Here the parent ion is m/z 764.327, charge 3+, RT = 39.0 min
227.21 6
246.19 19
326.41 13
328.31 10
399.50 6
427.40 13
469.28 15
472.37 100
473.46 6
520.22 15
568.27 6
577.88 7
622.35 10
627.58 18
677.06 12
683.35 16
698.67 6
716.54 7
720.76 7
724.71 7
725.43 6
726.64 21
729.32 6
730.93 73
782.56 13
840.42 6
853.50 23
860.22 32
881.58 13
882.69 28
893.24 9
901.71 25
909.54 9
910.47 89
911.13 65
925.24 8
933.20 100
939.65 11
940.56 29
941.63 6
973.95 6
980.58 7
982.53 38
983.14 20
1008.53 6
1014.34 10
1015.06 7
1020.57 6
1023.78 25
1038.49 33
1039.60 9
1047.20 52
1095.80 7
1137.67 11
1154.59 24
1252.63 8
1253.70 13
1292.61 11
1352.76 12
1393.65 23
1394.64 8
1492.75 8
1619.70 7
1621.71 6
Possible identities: not identified
Measured neutral mass: 2289.959 Da

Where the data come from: Organism of origin: Homo sapiens. Cerebrospinal fluid from adults and adolescents with proven pneumococcal meningitis, sampled on hospital admission before antibiotics, was profiled by label-free quantitative proteomics for host and Streptococcus pneumoniae proteins. Protein levels were compared between patients who survived and those who died, and against published normal CSF proteomes. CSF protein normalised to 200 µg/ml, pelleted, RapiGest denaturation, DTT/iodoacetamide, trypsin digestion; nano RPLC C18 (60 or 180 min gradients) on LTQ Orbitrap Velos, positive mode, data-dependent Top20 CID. Conditions of this sample: material: cerebrospinal fluid; clinical group: pneumococcal meningitis; time: hospital admission, before antibiotics. Proteolysis: trypsin. Fragmentation method: CID. Fragment m/z values are accurate only to about 0.5.